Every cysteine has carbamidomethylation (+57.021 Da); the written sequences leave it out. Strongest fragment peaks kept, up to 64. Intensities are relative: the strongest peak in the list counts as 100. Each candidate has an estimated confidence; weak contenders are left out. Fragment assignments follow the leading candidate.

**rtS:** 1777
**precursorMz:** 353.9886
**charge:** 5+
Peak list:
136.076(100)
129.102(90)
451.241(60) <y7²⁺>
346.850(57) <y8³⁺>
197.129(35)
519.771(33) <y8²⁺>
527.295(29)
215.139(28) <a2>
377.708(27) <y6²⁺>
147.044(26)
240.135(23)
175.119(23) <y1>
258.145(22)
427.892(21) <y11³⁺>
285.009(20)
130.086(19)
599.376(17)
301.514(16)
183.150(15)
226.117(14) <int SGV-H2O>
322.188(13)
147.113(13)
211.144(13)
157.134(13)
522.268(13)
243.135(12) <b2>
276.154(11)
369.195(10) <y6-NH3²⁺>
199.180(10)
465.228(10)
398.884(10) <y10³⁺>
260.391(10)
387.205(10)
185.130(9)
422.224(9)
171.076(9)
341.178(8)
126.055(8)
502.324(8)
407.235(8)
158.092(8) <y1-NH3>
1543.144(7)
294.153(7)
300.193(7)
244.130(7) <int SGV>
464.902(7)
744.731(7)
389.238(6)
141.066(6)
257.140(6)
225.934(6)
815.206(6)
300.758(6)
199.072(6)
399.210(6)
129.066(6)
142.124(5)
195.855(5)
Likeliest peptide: ELLESGVHFGHQTRR
Chance of being right: 99%
Mods: none
Monoisotopic mass: 1764.9020 Da
Mass error: +2.6 ppm
Backbone bonds with an ion: 7 of 14
Protein: Small ribosomal subunit protein uS2 (rpsB, A0ABY6ICF2)
Location: 8-22
Organism: Streptomyces peucetius
Order not shown by the fragments: E1-L2, L3-E4, G6-V7, G10-R14

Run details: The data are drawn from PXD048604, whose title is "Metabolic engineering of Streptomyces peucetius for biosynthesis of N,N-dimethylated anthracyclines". Organism of origin: Streptomyces peucetius subsp. caesius. The protease here was trypsin. The spectra come from Q Exactive HF, and fragmentation was by HCD.